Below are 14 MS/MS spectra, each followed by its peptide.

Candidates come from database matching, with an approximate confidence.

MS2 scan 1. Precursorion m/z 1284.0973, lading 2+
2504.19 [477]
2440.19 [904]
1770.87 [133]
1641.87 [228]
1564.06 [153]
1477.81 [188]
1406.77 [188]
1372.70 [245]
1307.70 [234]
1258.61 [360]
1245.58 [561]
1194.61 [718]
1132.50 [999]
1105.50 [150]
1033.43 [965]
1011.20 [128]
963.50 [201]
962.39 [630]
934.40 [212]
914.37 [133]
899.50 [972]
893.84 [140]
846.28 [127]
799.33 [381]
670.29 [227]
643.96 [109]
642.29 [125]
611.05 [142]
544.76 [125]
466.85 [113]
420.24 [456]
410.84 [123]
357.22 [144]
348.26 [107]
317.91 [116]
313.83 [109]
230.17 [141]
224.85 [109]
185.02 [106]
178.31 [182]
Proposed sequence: [+304.2071]-DC[+45.9877]TEYAVLPM[+15.9949]DGATLAEVM[+15.9949]R
Match confidence: 0.90
Could also be: -
Source protein: Clustered mitochondria protein homolog (Cluh, Q5SW19); Residues: 763-782
Peak labels: 963.50 y9 | 420.24 b1 | 670.29 b3 | 799.33 b4 | 962.39 b5 | 1033.43 b6 | 1132.50 b7 | 1245.58 b8 | 357.22 y3-CH4SO | 899.50 y9-CH4SO | 1258.61 y12-CH4SO | 642.29 a3 | 934.40 a5

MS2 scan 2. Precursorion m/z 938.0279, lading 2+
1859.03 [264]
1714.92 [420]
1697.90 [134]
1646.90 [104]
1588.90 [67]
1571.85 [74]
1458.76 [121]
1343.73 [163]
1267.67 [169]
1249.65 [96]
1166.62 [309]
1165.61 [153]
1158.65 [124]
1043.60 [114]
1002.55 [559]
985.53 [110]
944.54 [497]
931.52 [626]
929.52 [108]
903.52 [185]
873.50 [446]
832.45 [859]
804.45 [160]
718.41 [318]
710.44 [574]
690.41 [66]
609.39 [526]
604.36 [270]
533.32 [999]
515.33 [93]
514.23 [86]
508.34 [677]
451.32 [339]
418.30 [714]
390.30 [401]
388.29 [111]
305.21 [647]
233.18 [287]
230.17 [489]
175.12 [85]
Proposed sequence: [+304.2071]-IDANNVAYTTGK[+304.2071]
Match confidence: 0.99
Could also be: -
Precursor error: +0.9 ppm; Bonds covered: 11 of 11; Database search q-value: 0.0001; Source protein: Gamma-butyrobetaine dioxygenase (Bbox1, Q924Y0); Residues: 187-198
Peak labels: 451.32 y1 | 508.34 y2 | 609.39 y3 | 710.44 y4 | 873.50 y5 | 944.54 y6 | 1043.60 y7 | 418.30 b1 | 533.32 b2 | 604.36 b3 | 718.41 b4 | 832.45 b5 | 931.52 b6 | 1002.55 b7 | 1165.61 b8 | 985.53 b7-NH3 | 390.30 a1 | 690.41 a4 | 804.45 a5 | 903.52 a6 | 305.21 whole tag

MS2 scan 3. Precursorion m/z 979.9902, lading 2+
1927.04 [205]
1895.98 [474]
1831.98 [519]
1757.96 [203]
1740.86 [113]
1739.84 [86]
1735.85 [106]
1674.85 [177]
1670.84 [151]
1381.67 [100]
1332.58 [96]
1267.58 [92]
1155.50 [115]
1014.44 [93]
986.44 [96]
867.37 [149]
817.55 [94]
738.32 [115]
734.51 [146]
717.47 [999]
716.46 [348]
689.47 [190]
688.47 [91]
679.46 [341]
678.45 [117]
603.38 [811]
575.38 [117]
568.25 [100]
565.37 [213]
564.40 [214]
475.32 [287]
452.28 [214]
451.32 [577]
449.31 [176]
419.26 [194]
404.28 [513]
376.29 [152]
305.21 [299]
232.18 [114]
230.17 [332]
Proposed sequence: [+304.2071]-NC[+45.9877]M[+15.9949]SEFM[+15.9949]GLIK[+304.2071]
Match confidence: 0.90
Could also be: -
Source protein: Homogentisate 1,2-dioxygenase (Hgd, O09173); Residues: 337-347
Peak labels: 451.32 y1 | 564.40 y2 | 734.51 y4 | 419.26 b1 | 568.25 b2 | 817.55 y5-CH4SO | 738.32 b4-CH4SO | 867.37 b5-CH4SO | 1014.44 b6-CH4SO | 305.21 whole tag

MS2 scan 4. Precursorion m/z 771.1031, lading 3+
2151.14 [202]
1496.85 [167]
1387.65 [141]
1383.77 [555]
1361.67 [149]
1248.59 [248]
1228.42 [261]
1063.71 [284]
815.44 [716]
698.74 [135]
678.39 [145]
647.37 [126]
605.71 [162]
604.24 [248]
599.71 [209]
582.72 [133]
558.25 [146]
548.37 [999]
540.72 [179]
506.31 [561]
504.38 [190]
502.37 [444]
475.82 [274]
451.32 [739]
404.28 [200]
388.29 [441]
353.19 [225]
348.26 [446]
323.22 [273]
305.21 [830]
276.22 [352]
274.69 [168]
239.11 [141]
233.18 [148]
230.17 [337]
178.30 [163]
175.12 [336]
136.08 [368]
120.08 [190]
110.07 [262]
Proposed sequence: [+304.2071]-K[+304.2071]NVLC[+45.9877]GNIPPDLFAR
Match confidence: 0.90
Could also be: -
Source protein: Transcription elongation factor A protein 1 (Tcea1, P10711); Residues: 208-222
Peak labels: 175.12 y1 | 506.31 y4 | 815.44 y7 | 1248.59 y11 | 1361.67 y12 | 475.82 b3++ | 1063.71 b4 | 1383.77 b7 | 1496.85 b8 | 120.08 imm. F | 305.21 whole tag

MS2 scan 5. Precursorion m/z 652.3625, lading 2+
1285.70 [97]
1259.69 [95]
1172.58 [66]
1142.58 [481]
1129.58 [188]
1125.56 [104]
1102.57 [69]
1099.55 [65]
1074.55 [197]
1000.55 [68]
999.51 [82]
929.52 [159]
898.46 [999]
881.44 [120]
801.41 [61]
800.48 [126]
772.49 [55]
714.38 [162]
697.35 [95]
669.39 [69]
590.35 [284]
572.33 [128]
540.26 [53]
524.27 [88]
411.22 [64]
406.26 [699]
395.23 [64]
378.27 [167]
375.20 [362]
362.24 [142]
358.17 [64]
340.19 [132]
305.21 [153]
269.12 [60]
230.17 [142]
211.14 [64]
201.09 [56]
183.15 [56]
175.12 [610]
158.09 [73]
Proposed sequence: [+304.2071]-TPSPIEAER
Match confidence: 0.99
Could also be: -
Precursor error: +0.0 ppm; Bonds covered: 6 of 8; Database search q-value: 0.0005; Source protein: Titin (Ttn, A2ASS6); Residues: 12869-12877
Peak labels: 175.12 y1 | 375.20 y3 | 714.38 y6 | 801.41 y7 | 898.46 y8 | 406.26 b1 | 590.35 b3 | 800.48 b5 | 929.52 b6 | 158.09 y1-NH3 | 358.17 y3-NH3 | 697.35 y6-NH3 | 881.44 y8-NH3 | 572.33 b3-H2O | 669.39 b4-H2O | 378.27 a1 | 772.49 a5 | 183.15 internal PI-CO | 201.09 internal EA | 211.14 internal PI | 340.19 internal PIE | 395.23 internal PSPI | 411.22 internal PIEA | 524.27 internal PSPIE | 540.26 internal PIEAE | 305.21 whole tag

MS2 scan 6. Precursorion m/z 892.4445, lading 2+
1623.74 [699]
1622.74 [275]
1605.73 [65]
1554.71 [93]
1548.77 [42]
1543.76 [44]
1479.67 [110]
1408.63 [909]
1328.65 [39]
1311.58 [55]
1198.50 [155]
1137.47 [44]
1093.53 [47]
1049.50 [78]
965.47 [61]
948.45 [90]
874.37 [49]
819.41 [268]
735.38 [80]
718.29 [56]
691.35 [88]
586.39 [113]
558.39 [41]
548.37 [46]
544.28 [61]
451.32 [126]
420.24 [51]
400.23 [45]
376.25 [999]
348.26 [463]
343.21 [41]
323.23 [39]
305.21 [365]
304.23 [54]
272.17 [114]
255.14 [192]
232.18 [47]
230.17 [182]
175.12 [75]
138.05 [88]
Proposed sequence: [+304.2071]-APLC[+45.9877]TEQFGSGAPR
Match confidence: 0.90
Could also be: -
Source protein: RUS family member 1 (Rusf1, Q91W34); Residues: 9-22
Peak labels: 175.12 y1 | 272.17 y2 | 343.21 y3 | 400.23 y4 | 544.28 y6 | 691.35 y7 | 819.41 y8 | 948.45 y9 | 1049.50 y10 | 1198.50 y11 | 1311.58 y12 | 1408.63 y13 | 376.25 b1 | 586.39 b3 | 735.38 b4 | 965.47 b6 | 1093.53 b7 | 255.14 y2-NH3 | 348.26 a1 | 558.39 a3 | 718.29 internal PLC[+45.9877]TEQ | 305.21 whole tag

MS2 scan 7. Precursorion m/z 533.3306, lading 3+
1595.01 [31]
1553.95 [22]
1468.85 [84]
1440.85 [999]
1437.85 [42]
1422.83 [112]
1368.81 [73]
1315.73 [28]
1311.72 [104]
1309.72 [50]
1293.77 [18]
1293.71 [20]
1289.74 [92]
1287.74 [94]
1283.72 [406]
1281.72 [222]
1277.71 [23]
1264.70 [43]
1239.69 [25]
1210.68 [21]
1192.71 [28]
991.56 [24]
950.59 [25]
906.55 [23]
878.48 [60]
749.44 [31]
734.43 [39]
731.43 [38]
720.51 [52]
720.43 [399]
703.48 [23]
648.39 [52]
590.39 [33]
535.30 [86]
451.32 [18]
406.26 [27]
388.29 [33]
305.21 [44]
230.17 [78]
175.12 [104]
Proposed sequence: [+304.2071]-TELTELK[+304.2071]R
Match confidence: 0.99
Could also be: -
Precursor error: +0.2 ppm; Bonds covered: 7 of 7; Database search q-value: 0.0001; Source protein: Keratin, type I cytoskeletal 28 (Krt28, A6BLY7); Residues: 302-309
Peak labels: 175.12 y1 | 720.51 y3 | 950.59 y5 | 1192.71 y7 | 406.26 b1 | 535.30 b2 | 648.39 b3 | 749.44 b4 | 878.48 b5 | 991.56 b6 | 590.39 y2-NH3 | 703.48 y3-NH3 | 731.43 b4-H2O | 305.21 whole tag

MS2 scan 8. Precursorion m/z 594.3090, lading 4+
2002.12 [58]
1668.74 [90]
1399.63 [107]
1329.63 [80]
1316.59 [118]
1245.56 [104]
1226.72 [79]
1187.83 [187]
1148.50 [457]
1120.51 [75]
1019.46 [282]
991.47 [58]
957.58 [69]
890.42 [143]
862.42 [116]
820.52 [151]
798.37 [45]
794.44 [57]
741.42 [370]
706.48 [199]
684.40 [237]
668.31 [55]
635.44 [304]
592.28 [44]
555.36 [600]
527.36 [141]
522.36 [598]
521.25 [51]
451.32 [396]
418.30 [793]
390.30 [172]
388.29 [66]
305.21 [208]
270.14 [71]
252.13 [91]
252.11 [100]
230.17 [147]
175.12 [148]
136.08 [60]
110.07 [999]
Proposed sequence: [+304.2071]-IHEGC[+45.9877]EEPATHNALAK[+304.2071]
Match confidence: 0.90
Could also be: -
Peak labels: 451.32 y1 | 522.36 y2 | 635.44 y3 | 706.48 y4 | 820.52 y5 | 957.58 y6 | 1226.72 y9 | 418.30 b1 | 555.36 b2 | 684.40 b3 | 741.42 b4 | 890.42 b5 | 1019.46 b6 | 1148.50 b7 | 1245.56 b8 | 1316.59 b9 | 1668.74 b12 | 1399.63 b10-H2O | 390.30 a1 | 527.36 a2 | 862.42 a5 | 991.47 a6 | 1120.51 a7 | 252.11 internal HN | 252.13 internal PAT-H2O | 270.14 internal PAT | 521.25 internal PATHN | 592.28 internal PATHNA | 110.07 imm. H | 305.21 whole tag

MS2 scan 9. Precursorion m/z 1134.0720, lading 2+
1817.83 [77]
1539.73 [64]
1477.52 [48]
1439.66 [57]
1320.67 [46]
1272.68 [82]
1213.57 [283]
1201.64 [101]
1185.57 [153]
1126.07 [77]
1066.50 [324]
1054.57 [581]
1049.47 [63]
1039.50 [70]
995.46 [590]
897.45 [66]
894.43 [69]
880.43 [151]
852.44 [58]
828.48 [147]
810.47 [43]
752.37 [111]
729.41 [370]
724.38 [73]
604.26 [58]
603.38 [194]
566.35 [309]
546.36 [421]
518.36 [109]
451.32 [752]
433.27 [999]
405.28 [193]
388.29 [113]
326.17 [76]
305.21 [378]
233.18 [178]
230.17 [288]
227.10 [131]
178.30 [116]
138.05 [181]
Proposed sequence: [+304.2071]-QLGC[+45.9877]QDAFPEVYDK[+304.2071]
Match confidence: 0.90
Could also be: -
Source protein: Delta(24)-sterol reductase (Dhcr24, Q8VCH6); Residues: 496-509
Peak labels: 451.32 y1 | 566.35 y2 | 729.41 y3 | 828.48 y4 | 1054.57 y6 | 1201.64 y7 | 1272.68 y8 | 433.27 b1 | 546.36 b2 | 603.38 b3 | 752.37 b4 | 880.43 b5 | 995.46 b6 | 1066.50 b7 | 1213.57 b8 | 1439.66 b10 | 810.47 y4-H2O | 1817.83 y13-NH3 | 1049.47 b7-NH3 | 405.28 a1 | 518.36 a2 | 724.38 a4 | 852.44 a5 | 1185.57 a8 | 227.10 internal PE | 326.17 internal PEV | 604.26 internal PEVYD | 305.21 whole tag

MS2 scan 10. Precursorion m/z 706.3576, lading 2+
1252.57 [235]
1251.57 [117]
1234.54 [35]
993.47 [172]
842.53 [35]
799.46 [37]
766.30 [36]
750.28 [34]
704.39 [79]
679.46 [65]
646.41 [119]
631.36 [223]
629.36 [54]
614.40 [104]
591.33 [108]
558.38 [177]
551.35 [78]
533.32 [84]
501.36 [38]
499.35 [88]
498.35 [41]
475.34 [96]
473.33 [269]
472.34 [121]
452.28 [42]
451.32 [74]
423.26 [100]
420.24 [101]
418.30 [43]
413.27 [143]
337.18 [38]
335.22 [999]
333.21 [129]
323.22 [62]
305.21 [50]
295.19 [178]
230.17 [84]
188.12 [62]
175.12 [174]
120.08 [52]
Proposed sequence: [+304.2071]-DLLPVMC[+45.9877]DR
Match confidence: 0.90
Could also be: -
Source protein: Ubiquitin carboxyl-terminal hydrolase 7 (Usp7, Q6A4J8); Residues: 716-724
Peak labels: 175.12 y1 | 766.30 y6 | 420.24 b1 | 533.32 b2 | 646.41 b3 | 842.53 b5 | 305.21 whole tag

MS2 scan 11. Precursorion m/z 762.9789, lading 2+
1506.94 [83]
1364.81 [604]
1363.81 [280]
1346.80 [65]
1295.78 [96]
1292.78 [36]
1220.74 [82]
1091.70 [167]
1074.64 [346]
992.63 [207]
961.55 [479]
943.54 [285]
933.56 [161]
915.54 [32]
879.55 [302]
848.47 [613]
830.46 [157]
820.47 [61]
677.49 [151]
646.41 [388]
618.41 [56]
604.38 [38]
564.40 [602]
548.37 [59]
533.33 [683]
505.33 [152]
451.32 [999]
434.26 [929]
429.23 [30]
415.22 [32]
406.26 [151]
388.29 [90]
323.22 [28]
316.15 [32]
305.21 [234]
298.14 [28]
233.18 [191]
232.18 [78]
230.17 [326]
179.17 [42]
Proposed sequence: [+304.2071]-EVIDSIIK[+304.2071]
Match confidence: 0.99
Could also be: -
Precursor error: +0.8 ppm; Bonds covered: 6 of 7; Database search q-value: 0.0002; Source protein: Histidine ammonia-lyase (Hal, P35492); Residues: 151-158
Peak labels: 451.32 y1 | 564.40 y2 | 677.49 y3 | 879.55 y5 | 992.63 y6 | 1091.70 y7 | 434.26 b1 | 533.33 b2 | 646.41 b3 | 848.47 b5 | 961.55 b6 | 1074.64 b7 | 830.46 b5-H2O | 943.54 b6-H2O | 406.26 a1 | 505.33 a2 | 618.41 a3 | 820.47 a5 | 933.56 a6 | 298.14 internal IDS-H2O | 316.15 internal IDS | 415.22 internal VIDS | 429.23 internal IDSI | 305.21 whole tag

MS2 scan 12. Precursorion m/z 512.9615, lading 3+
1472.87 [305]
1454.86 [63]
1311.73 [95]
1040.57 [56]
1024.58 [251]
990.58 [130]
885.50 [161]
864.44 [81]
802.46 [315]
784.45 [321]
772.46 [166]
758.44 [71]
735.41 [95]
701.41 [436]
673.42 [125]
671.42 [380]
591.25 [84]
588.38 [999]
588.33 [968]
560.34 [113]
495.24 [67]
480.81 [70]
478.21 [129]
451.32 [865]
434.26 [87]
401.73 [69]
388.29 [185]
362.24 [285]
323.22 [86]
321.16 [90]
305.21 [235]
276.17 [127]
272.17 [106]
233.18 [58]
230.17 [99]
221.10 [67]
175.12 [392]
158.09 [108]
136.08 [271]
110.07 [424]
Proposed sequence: [+304.2071]-GPELTM[+15.9949]HK[+304.2071]
Match confidence: 0.99
Could also be: -
Precursor error: -0.0 ppm; Bonds covered: 6 of 7; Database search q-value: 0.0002; Source protein: Neutral alpha-glucosidase C (Ganc, Q8BVW0); Residues: 504-511
Peak labels: 451.32 y1 | 588.38 y2 | 735.41 y3 | 362.24 b1 | 588.33 b3 | 701.41 b4 | 802.46 b5 | 671.42 y3-CH4SO | 772.46 y4-CH4SO | 784.45 b5-H2O | 885.50 b6-CH4SO | 560.34 a3 | 673.42 a4 | 110.07 imm. H | 305.21 whole tag

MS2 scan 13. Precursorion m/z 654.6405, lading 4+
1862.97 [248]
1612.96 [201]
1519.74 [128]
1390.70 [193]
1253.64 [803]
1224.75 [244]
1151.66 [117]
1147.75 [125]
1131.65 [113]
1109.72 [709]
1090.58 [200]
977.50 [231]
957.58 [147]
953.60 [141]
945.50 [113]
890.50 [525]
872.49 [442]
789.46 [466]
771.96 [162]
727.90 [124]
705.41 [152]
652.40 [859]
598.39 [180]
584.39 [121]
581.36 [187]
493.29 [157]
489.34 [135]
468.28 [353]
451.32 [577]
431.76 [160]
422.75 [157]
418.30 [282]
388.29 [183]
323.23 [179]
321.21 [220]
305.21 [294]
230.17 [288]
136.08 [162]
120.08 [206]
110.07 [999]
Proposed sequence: [+304.2071]-LYAHTIAGFLDPEK[+304.2071]K[+304.2071]
Match confidence: 0.99
Could also be: -
Precursor error: +0.9 ppm; Bonds covered: 10 of 14; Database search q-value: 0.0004; Source protein: RNA polymerase II subunit A C-terminal domain phosphatase (Ctdp1, Q7TSG2); Residues: 251-265
Peak labels: 451.32 y1 | 1109.72 y4 | 1224.75 y5 | 1612.96 y9 | 418.30 b1 | 581.36 b2 | 652.40 b3 | 789.46 b4 | 890.50 b5 | 1131.65 b8 | 872.49 b5-H2O | 493.29 b6-H2O++ | 110.07 imm. H | 120.08 imm. F | 136.08 imm. Y | 305.21 whole tag

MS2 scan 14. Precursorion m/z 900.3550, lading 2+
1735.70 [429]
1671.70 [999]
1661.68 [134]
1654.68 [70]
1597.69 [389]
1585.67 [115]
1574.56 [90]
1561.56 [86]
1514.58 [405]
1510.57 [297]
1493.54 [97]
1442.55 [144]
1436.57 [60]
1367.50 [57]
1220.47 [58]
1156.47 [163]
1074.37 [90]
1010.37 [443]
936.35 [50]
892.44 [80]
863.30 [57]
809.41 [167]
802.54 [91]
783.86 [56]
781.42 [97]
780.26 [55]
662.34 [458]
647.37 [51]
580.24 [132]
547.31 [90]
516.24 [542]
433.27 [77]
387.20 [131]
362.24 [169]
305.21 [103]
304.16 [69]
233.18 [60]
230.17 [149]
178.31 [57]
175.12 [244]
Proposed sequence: [+304.2071]-GANDFM[+15.9949]C[+45.9877]DEM[+15.9949]ER
Match confidence: 0.90
Could also be: -
Peak labels: 175.12 y1 | 304.16 y2 | 580.24 y4 | 362.24 b1 | 433.27 b2 | 547.31 b3 | 662.34 b4 | 809.41 b5 | 1220.47 b8 | 387.20 y3-CH4SO | 516.24 y4-CH4SO | 780.26 y6-CH4SO | 1074.37 y8-CH4SO | 892.44 b6-CH4SO | 1156.47 b8-CH4SO | 781.42 a5 | 305.21 whole tag

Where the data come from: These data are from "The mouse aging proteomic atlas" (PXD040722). Sample source (organism): Mus musculus. Protease for the digest: trypsin. Data acquired on Orbitrap Fusion Lumos.